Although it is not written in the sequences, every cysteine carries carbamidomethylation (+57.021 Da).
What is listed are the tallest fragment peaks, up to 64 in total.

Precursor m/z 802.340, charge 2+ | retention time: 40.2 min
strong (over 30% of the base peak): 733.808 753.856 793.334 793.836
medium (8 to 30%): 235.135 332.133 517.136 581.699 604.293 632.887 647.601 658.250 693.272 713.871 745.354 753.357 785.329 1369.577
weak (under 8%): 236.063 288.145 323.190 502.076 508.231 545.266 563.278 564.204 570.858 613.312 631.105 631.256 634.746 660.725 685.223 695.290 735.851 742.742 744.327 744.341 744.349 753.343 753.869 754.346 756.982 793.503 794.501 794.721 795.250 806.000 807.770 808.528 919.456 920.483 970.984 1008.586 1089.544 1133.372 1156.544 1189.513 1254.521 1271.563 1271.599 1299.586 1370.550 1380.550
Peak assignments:
mz,ion
332.133,b3-H2O
517.136,b4
685.223,b6
693.272,y4
733.808,y11^2
753.357,p-H3PO4^2
793.334,p-H2O^2
793.836,p-NH3^2
919.456,y6
1156.544,y9-H3PO4
1254.521,y9
1271.599,y10-H3PO4
1369.577,y10
Leading candidate: HPDS[Phospho]PALLY[Phospho]QFR
How sure: 99%
Runners-up: -
Modified residues: phosphorylation on S4 and phosphorylation on Y9
Matched intensity: 49%
Bonds covered: 6 of 11
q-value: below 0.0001
Protein's organism: Homo sapiens
Precursor neutral mass: 1602.665 Da

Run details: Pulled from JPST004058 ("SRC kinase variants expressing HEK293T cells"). Sample from Homo sapiens. The protease used was trypsin.